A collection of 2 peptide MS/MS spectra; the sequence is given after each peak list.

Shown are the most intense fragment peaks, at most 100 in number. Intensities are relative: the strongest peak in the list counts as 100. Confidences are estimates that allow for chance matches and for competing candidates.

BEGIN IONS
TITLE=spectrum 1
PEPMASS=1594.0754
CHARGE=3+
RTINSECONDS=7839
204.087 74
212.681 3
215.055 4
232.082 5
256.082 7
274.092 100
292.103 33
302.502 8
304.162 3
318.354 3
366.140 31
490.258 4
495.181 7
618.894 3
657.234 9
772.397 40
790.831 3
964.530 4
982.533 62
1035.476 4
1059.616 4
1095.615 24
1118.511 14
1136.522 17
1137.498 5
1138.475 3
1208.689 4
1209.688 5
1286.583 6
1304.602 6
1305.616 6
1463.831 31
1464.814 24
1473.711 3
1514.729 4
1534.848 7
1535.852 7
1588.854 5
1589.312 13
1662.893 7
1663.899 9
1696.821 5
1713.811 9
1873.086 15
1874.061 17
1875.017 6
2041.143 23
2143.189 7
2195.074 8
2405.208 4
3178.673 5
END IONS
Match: IEETTMTTQTPAPIQAPSAILPLPGQSVER + O-linked sugar of composition HexNAc2Hex2NeuAc3 (+1603.551 Da) (site open)
P(correct): 90%
Alternatives: n/a
Matched peaks:
204.09,HexNAc
274.09,NeuAc-H2O
292.10,NeuAc
304.16,y(2)
366.14,HexHexNAc
490.26,y(4)
657.23,HexHexNAcNeuAc
772.40,y(7)
964.53,y(9)-H2O
982.53,y(9)
1035.48,b(9)
1095.62,y(10)
1118.51,b(10)-H2O
1136.52,b(10)
1208.69,y(11)
1209.69,y(11) 13C
1286.58,b(12)-H2O
1304.60,b(12)
1305.62,b(12) 13C
1463.83,y(14)
1514.73,b(14)
1534.85,y(15)
1535.85,y(15) 13C
1588.85,Y0(2+)
1662.89,y(16)
1663.90,y(16) 13C
1696.82,b(16)-NH3
1713.81,b(16)
1873.09,y(18)
2041.14,y(20)

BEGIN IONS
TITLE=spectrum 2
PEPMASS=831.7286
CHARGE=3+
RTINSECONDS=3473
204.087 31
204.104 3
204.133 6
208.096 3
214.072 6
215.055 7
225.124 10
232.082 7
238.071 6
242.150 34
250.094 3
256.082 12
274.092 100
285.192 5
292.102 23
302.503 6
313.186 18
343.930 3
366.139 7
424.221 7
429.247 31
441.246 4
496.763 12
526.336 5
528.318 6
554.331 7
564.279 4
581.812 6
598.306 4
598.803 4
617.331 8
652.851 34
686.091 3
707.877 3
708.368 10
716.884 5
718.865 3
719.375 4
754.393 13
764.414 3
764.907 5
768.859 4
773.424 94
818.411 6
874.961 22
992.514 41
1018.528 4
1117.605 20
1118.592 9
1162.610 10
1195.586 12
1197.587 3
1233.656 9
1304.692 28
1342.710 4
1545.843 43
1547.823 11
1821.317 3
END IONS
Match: LQAAGLPHT(O-HexNAc1Hex1NeuAc2)EVPQGK
P(correct): 90%
Alternatives: n/a
Matched peaks:
204.09,HexNAc
204.13,y(2)
225.12,b(2)-NH3
242.15,b(2)
274.09,NeuAc-H2O
285.19,a(3)
292.10,NeuAc
313.19,b(3)
366.14,HexHexNAc
424.22,b(5)-NH3
429.25,y(4)
441.25,b(5)
496.76,y(9)(2+)
526.34,a(6)
528.32,y(5)
554.33,b(6)
564.28,internal PHTEV
581.81,y(11)(2+)
617.33,y(12)(2+)
652.85,y(13)(2+)
707.88,y(14)-H2O(2+)
708.37,y(14)-NH3(2+)
716.88,y(14)(2+)
773.42,Y0(2+)
874.96,Y1(2+)
992.51,y(9)
1018.53,b(10)
1117.61,b(11)
1162.61,y(11)
1233.66,y(12)
1304.69,y(13)
1342.71,b(13)
1545.84,Y0

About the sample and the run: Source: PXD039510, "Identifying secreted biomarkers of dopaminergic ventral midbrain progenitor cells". The origin of the sample is Homo sapiens. Recorded for this sample: method: label-free LC-MS/MS, Q Exactive HF-X. The digestion used trypsin. Fragmentation mode: HCD.